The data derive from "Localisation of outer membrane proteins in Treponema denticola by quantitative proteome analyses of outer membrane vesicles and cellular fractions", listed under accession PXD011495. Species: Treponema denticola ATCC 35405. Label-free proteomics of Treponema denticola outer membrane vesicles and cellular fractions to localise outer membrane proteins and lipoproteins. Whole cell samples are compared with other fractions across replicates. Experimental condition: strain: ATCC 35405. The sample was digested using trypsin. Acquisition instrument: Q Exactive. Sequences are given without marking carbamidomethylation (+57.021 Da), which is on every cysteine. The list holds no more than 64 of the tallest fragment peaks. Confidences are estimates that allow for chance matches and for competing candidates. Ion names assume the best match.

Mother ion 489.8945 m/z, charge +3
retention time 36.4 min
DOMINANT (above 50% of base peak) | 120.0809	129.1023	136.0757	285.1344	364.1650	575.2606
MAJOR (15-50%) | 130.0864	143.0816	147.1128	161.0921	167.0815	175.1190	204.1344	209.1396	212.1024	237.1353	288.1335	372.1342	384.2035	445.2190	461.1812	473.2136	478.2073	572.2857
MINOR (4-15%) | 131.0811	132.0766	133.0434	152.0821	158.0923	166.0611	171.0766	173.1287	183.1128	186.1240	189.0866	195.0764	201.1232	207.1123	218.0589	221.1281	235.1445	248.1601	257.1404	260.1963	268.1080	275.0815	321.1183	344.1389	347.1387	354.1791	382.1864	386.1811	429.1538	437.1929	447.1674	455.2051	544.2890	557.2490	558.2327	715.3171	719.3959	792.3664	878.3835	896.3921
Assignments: 147.11: y1 +K, 204.13: y2 +G, 364.17: y3 +C, 478.21: y4 +N, 575.26: y5 +P, 288.13: y5++, 896.39: y8 +YGT, 189.09: b2 +ST, 473.21: b4 +FH, 572.29: b5 +V, 792.37: b7 +YG, 129.10: y1-H2O, 130.09: y1-NH3, 186.12: y2-H2O, 347.14: y3-NH3, 461.18: y4-NH3, 558.23: y5-NH3, 715.32: y7-H2O, 878.38: y8-H2O, 171.08: b2-H2O, 455.21: b4-H2O, 161.09: a2, 445.22: a4, 544.29: a5, 209.14: internal-HV-CO, 212.10: internal-PN, 218.06: internal-CG, 237.14: internal-HV, 257.14: internal-FH-CO, 275.08: internal-NC, 285.13: internal-FH, 372.13: internal-PNC, 384.20: internal-FHV, 386.18: internal-TFH, 429.15: internal-PNCG, 120.08: Imm-F, 133.04: Imm-C(cam), 136.08: Imm-Y
First choice: STFHVYGTPNCGK, probability 0.99
Monoisotopic mass: 1466.6612 Da
Intensity explained: 80%
Cleavages seen: 9 of 12
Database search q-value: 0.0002
Protein: TldD/PmbA family protein (TDE_2406, Q73JL2)